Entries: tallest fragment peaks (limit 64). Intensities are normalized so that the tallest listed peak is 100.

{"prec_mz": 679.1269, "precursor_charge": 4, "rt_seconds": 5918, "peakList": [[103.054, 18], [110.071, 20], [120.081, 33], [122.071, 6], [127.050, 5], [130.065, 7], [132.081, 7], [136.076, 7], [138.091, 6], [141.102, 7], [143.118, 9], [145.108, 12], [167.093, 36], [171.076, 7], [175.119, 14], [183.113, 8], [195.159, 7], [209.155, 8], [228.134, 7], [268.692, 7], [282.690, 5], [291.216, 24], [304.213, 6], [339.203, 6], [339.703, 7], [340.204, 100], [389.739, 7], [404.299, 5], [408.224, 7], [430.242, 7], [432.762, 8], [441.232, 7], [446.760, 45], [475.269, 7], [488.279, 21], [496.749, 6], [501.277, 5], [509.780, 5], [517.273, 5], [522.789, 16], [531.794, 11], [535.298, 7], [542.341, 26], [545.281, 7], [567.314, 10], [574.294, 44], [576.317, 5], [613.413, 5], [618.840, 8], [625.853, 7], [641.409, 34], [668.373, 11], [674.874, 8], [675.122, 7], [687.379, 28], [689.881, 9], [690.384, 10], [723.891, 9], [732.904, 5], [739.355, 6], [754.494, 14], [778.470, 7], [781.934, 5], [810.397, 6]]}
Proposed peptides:
  [+144.1021]-K[+144.1021]FDVNTSAVQVLIEH[+57.0215]IGNLDR 0.85
Elemental formula: C114[13C]6H197N33[15N]2O36
Calculated monoisotopic mass: 2712.4802 Da
Precursor error: -0.6 ppm
Explained intensity: 57%
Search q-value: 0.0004
From protein: Clathrin heavy chain 1 (CLTC, Q00610)
Protein positions: 1074-1094
Species: Homo sapiens
Measured neutral mass: 2712.478 Da
Residues whose order the peaks leave open: T6-A8, L12-E14, N18-D20
Ions assigned: 110.071 = immonium H; 120.081 = immonium F; 145.108 = cleaved tag; 175.119 = y1; 209.155 = b1++; 228.134 = int(VQ); 282.690 = b2++; 340.204 = b3++; 389.739 = b4++; 441.232 = y7++; 446.760 = b5++; 488.279 = b6-H2O++; 496.749 = y8-H2O++; 517.273 = y4; 531.794 = b7-H2O++; 567.314 = b8-H2O++; 574.294 = y5; 576.317 = b8++; 618.840 = y10++; 625.853 = b9++; 668.373 = y11++; 674.874 = p-NH3++++; 675.122 = p-NH3++++ M+1; 687.379 = y6; 689.881 = b10++; 690.384 = b10++ M+1; 723.891 = y12-NH3++; 778.470 = b4; 781.934 = y13++

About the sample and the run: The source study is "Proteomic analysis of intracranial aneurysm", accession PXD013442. The sample was obtained from Homo sapiens. Conditions of this sample: material: brain vessel tissue; groups in itraq mix: control and three intracranial aneurysm subgroups (pooled). enzyme=trypsin. The spectra come from LTQ Orbitrap, and fragmentation was by HCD.